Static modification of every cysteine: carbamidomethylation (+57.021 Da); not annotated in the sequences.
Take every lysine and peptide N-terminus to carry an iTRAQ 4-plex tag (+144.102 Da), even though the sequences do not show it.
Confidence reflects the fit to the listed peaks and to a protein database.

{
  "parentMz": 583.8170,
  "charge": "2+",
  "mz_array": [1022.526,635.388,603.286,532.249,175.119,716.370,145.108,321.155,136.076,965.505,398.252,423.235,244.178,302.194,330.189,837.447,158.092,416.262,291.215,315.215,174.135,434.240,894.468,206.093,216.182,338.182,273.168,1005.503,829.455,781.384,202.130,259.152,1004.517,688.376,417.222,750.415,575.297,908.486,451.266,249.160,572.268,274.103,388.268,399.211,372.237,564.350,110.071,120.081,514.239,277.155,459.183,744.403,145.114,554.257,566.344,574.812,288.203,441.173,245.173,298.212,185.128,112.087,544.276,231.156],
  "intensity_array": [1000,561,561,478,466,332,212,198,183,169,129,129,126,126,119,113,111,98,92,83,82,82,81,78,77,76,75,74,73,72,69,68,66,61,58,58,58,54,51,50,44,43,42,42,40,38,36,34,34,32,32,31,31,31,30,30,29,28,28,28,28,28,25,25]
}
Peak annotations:
112.087  immonium R-NH3
136.076  immonium Y
145.108  whole tag
158.092  y(1)-NH3
174.135  a(1)
175.119  y(1)
185.128  AL internal
202.130  b(1)
231.156  a(2)
249.160  LY-CO internal
259.152  b(2)
274.103  ASD internal
277.155  LY internal
298.212  ALL internal
302.194  a(3)
321.155  y(2)-NH3
330.189  b(3)
338.182  y(2)
399.211  b(4)-H2O
417.222  b(4)
434.240  y(3)-NH3
451.266  y(3)
514.239  b(5)-H2O
532.249  b(5)
564.350  y(4)
574.812  prec-H2O++
603.286  b(6)
635.388  y(5)
688.376  a(7)
716.370  b(7)
750.415  y(6)
829.455  b(8)
837.447  y(7)
908.486  y(8)
965.505  y(9)
Possible sequences:
1. GGASDALLYR (0.99)
Modified residues: only the fixed ones | Elemental formula: C48[13C]3H83N14[15N]O16 | Calculated mass: 1165.6213 Da | Error: -1.6 ppm | Share of listed intensity explained: 64% | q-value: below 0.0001 | Organism: Mus musculus | Measured neutral mass: 1165.619 Da | Stretches of unproven order: none

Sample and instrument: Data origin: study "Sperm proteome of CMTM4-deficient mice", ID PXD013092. Sample: Mus musculus. Conditions of this sample: material: sperm; itraq mix: Cmtm4 knockout and wild type. Proteins were subjected to digestion with trypsin. Mass spectrometer: Q Exactive.